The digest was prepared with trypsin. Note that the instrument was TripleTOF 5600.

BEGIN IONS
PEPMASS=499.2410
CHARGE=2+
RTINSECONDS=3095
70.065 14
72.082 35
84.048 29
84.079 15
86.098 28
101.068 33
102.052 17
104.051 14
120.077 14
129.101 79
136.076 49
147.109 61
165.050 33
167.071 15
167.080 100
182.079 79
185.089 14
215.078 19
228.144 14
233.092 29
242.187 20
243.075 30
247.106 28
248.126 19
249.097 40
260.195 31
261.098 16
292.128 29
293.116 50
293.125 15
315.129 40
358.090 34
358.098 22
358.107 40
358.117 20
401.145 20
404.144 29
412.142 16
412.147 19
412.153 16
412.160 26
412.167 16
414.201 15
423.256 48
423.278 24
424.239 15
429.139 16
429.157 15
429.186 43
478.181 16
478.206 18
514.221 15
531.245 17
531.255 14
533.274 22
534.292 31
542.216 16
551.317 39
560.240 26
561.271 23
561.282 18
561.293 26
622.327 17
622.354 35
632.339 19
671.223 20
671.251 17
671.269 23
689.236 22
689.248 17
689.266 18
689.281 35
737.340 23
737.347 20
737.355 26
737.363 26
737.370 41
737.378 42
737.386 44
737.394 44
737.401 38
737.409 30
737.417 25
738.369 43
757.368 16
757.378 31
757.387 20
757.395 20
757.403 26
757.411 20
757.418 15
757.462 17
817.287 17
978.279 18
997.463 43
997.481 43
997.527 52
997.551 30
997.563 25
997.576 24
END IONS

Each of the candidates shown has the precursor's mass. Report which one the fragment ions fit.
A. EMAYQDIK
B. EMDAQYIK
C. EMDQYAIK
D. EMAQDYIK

B
Matching b and y ions: 4 for A, 7 for B, 5 for C and 5 for D.

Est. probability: 99%
What each peak is: 84.079 imm. K-NH3, 86.098 imm. L/I, 101.068 imm. Q, 102.052 a1, 104.051 imm. M, 129.101 y1-H2O, 136.076 imm. Y, 147.109 y1, 233.092 a2, 242.187 y2-H2O, 243.075 b2-H2O, 260.195 y2, 261.098 b2, 358.107 b3-H2O, 423.256 y3, 429.139 b4-H2O, 534.292 y4-NH3, 551.317 y4, 622.354 y5, 737.386 y6, 997.463 prec